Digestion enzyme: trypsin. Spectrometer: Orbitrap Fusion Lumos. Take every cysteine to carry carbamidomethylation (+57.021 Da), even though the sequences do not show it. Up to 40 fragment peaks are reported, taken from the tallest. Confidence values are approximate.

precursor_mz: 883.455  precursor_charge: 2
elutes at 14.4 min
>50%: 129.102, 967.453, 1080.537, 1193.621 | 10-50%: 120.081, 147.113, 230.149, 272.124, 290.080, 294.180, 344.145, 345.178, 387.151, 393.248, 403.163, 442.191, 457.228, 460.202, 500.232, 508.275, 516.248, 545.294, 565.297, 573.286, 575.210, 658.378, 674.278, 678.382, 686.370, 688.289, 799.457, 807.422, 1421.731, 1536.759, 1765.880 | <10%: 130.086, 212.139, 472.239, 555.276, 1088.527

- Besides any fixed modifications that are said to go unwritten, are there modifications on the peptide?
  None to report.

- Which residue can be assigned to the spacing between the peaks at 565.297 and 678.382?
  Between the peaks lies a gap of 113.085, matching leucine or isoleucine (L/I), for which the residue mass is 113.084.

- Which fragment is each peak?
  imm(F) (120.08); y1-H2O (129.10); y1-NH3 (130.09); y1 (147.11); b2-H2O (212.14); b2 (230.15); int GDV (272.12); int CE (290.08); y2 (294.18); int DDI (344.15); b3 (345.18); y3 (393.25); int ICE (403.16); b4-H2O (442.19); int DDII (457.23); b4 (460.20); int KDDI (472.24); y4 (508.28); int IICE (516.25); a5 (545.29); b5-H2O (555.28); y5 (565.30); b5 (573.29); a6 (658.38); y6 (678.38); b6 (686.37); b7 (799.46); y7 (807.42); y8 (967.45); y9 (1080.54); b9 (1088.53); y10 (1193.62); y12 (1421.73); y13 (1536.76)

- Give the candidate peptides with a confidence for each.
  TKDDIIICEIGDVFK
Estimated confidence: 99%

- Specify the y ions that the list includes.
  y1, y2, y3, y4, y5, y6, y7, y8, y9, y10, y12 and y13.

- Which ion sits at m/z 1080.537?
  Ion y9 is the peak at m/z 1080.537: the last 9 residues (ICEIGDVFK), charge 1+.

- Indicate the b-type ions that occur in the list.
  b2, b3, b4, b5, b6, b7 and b9.